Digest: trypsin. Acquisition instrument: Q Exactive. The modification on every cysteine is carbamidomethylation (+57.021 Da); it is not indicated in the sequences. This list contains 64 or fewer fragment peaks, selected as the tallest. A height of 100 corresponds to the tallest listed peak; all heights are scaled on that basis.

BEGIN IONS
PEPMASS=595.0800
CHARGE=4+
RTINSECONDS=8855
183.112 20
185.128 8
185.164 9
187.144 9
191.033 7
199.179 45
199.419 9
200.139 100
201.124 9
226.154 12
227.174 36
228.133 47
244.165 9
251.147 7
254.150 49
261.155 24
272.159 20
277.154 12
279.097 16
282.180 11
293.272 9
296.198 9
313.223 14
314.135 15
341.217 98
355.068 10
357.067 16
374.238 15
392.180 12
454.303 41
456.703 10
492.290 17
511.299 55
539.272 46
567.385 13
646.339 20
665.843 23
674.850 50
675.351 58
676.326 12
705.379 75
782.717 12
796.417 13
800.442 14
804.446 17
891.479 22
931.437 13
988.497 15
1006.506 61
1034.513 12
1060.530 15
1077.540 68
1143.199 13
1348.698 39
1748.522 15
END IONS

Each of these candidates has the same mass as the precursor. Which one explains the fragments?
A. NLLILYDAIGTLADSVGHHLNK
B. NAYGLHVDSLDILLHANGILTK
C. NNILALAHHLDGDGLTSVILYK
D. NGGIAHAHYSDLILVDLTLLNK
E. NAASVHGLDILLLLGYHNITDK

A - NLLILYDAIGTLADSVGHHLNK.

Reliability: 99%
Explained peaks:
AI internal: 185.128
LL-CO internal: 199.179
a2: 200.139
LL internal: 227.174
b2: 228.133
IGT-H2O internal: 254.150
y2: 261.155
IGT internal: 272.159
LY internal: 277.154
YD internal: 279.097
a3: 313.223
b3: 341.217
y3: 374.238
LYD internal: 392.180
b4: 454.303
y4: 511.299
y10^2: 539.272
b5: 567.385
y12^2: 646.339
y13-H2O^2: 665.843
y13^2: 674.850
y13^2 isotope: 675.351
y6: 705.379
y7: 804.446
y8: 891.479
y9-H2O: 988.497
y9: 1006.506
y10: 1077.540
y13: 1348.698